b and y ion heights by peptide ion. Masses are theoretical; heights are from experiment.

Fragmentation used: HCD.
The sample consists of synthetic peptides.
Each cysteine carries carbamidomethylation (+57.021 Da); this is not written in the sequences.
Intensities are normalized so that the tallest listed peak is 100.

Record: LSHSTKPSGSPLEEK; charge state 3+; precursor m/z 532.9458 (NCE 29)
147.113 38 y1
201.123 17 b2
276.155 69 y2
308.171 14 y5²⁺
327.682 10 b6²⁺
338.182 38 b3
376.208 7 b7²⁺
405.198 7 y3
425.214 17 b4
472.240 97 y9²⁺
491.751 17 b10²⁺
518.282 7 y4
526.262 10 b5
536.288 17 y10²⁺
540.278 14 b11²⁺
586.812 10 y11²⁺
596.820 21 b12²⁺
615.335 38 y5
630.328 100 y12²⁺
654.357 14 b6
661.341 38 b13²⁺
698.857 69 y13²⁺
702.367 10 y6
725.862 17 b14²⁺
742.373 52 y14²⁺
759.388 31 y7
846.420 38 y8
943.473 76 y9
982.495 7 b10

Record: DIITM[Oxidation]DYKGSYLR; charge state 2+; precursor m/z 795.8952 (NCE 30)
175.119 32 y1
229.118 100 b2
288.203 6 y2
342.202 35 b3
443.250 23 b4
443.743 6 y7²⁺
451.266 6 y3
501.256 12 y8²⁺
538.298 11 y4
574.774 26 y9²⁺
595.320 74 y5
625.298 91 y10²⁺
681.840 83 y11²⁺
705.312 6 b6
723.415 45 y6
738.382 15 y12²⁺
886.478 57 y7
1001.505 65 y8
1148.541 30 y9
1249.588 64 y10
1362.672 13 y11
1416.672 4 b12

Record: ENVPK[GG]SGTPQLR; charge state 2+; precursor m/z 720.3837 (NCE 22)
175.119 2 y1
244.093 9 b2
343.161 8 b3
513.314 9 y4
549.307 100 y9²⁺
598.841 15 y10²⁺
614.362 1 y5
671.383 5 y6
682.352 2 b5
758.416 8 y7
769.384 1 b6
927.453 3 b8
1000.553 2 y8
1097.606 30 y9

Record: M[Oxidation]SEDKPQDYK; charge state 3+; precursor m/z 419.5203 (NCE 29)
147.113 32 y1
235.075 7 b2
310.176 100 y2
325.661 8 y5²⁺
364.117 2 b3
389.708 10 y6²⁺
425.203 13 y3
447.222 26 y7²⁺
511.743 5 y8²⁺
553.262 5 y4
555.259 14 y9²⁺
650.314 72 y5
778.409 4 y6
893.436 5 y7

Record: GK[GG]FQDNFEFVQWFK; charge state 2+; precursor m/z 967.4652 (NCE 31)
147.113 19 y1
294.181 56 y2
300.167 62 b2
447.235 56 b3
480.261 72 y3
608.319 100 y4
690.321 15 b5
707.388 44 y5
854.456 49 y6
938.954 14 y13²⁺
983.499 50 y7
1130.567 32 y8
1227.543 13 b9
1244.610 40 y9
1326.611 24 b10
1359.637 62 y10
1487.695 42 y11
1634.764 50 y12

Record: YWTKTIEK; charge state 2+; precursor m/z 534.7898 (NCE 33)
147.113 67 y1
276.155 10 y2
350.150 18 b2
389.239 9 y3
453.258 18 y7²⁺
490.287 28 y4
618.382 15 y5
719.430 100 y6
905.509 29 y7
922.467 7 b7

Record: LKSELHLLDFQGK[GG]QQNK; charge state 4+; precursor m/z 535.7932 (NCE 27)
147.113 16 y1
242.186 22 b2
259.140 3 y4²⁺
261.156 26 y2
350.538 2 b9³⁺
354.706 22 b6²⁺
380.209 15 y5²⁺
389.214 17 y3
408.720 21 y6²⁺
411.248 13 b7²⁺
442.247 2 b11³⁺
458.261 7 b4
461.254 3 b12³⁺
467.790 8 b8²⁺
472.749 6 y7²⁺
478.256 5 y11³⁺
517.273 63 y4
523.943 6 y12³⁺
525.303 62 b9²⁺
541.967 9 b13³⁺
546.283 28 y8²⁺
561.637 10 y13³⁺
571.345 4 b5
584.653 4 b14³⁺
598.837 36 b10²⁺
603.797 10 y9²⁺
604.651 2 y14³⁺
627.339 5 b15³⁺
633.662 100 y15³⁺
660.339 27 y10²⁺
662.867 22 b11²⁺
665.353 5 b16³⁺
676.360 56 y16³⁺
691.377 23 b12²⁺
708.404 18 b6
716.881 15 y11²⁺
759.411 15 y5
785.410 8 y12²⁺
816.432 58 y6
821.488 6 b7
841.952 3 y13²⁺
934.572 4 b8
944.491 5 y7
949.990 3 y15²⁺
1049.599 5 b9
1196.667 3 b10
1206.586 2 y9

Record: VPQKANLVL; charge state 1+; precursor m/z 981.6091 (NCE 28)
197.128 3 b2
325.187 6 b3
453.282 16 b4
524.319 24 b5
638.362 18 b6
657.429 12 y6
751.446 80 b7
785.488 5 y7
850.515 100 b8
882.541 14 y8

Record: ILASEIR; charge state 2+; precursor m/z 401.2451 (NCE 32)
175.119 13 y1
227.175 13 b2
288.203 28 y2
417.246 2 y3
504.278 15 y4
575.315 100 y5
688.399 40 y6

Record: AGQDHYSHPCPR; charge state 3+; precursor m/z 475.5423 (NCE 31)
129.066 11 b2
175.119 4 y1
257.124 3 b3
265.131 65 y4²⁺
272.172 22 y2
333.661 5 y5²⁺
372.151 2 b4
377.177 2 y6²⁺
432.202 17 y3
448.686 3 b8²⁺
458.708 8 y7²⁺
497.212 3 b9²⁺
509.210 3 b5
527.238 20 y8²⁺
529.255 100 y4
584.751 19 y9²⁺
648.781 3 y10²⁺
666.314 10 y5
672.274 4 b6
677.291 12 y11²⁺
753.346 15 y6
759.306 7 b7
896.365 5 b8
916.409 11 y7

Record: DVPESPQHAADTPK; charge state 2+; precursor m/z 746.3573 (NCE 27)
215.103 2 b2
244.166 3 y2
345.213 4 y3
482.746 1 y9²⁺
526.262 7 y10²⁺
528.230 1 b5
602.314 1 y6
639.310 100 y12²⁺
688.844 8 y13²⁺
739.373 2 y7
964.485 9 y9
1051.517 4 y10
1147.501 3 b11
1180.559 2 y11
1248.549 1 b12
1277.612 6 y12